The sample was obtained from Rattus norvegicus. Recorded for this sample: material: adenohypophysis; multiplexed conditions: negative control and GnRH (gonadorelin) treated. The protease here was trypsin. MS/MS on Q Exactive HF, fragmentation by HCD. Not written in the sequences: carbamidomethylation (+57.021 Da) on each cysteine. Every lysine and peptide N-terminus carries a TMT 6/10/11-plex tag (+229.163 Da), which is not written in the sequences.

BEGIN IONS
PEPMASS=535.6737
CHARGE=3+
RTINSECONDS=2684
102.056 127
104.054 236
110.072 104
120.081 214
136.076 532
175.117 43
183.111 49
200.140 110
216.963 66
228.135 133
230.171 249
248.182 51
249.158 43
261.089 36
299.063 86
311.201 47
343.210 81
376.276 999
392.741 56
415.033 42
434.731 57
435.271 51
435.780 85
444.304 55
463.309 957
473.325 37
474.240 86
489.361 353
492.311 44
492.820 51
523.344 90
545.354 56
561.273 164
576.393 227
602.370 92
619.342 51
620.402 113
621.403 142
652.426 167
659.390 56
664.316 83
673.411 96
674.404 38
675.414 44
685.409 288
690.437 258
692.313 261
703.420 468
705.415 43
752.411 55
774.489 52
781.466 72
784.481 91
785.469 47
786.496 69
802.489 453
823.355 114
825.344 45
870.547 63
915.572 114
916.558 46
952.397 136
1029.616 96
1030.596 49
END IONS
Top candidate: TITGTVLNISK - 99%
Mods: only the fixed ones | Calculated mass: 1603.9915 Da | Intensity explained: 52% | Cleavages seen: 9 of 10 | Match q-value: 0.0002 | From protein: Ribosomal L1 domain-containing protein 1 (Rsl1d1, Q7TQ86) | Location: 166-176 | Neutral mass: 1603.999 Da | Order not fixed by the main ion series: T1-I2
Explained peaks: 376.276 (y1 +K) | 463.309 (y2 +S) | 576.393 (y3 +I) | 690.437 (y4 +N) | 444.304 (b2 +TI) | 545.354 (b3 +T) | 602.370 (b4 +G) | 703.420 (b5 +T) | 802.489 (b6 +V) | 915.572 (b7 +L) | 1029.616 (b8 +N) | 673.411 (y4-17) | 786.496 (y5-17) | 685.409 (b5-18) | 784.481 (b6-18) | 774.489 (a6) | 200.140 (internal LN-28) | 228.135 (internal LN) | 230.171 (whole tag)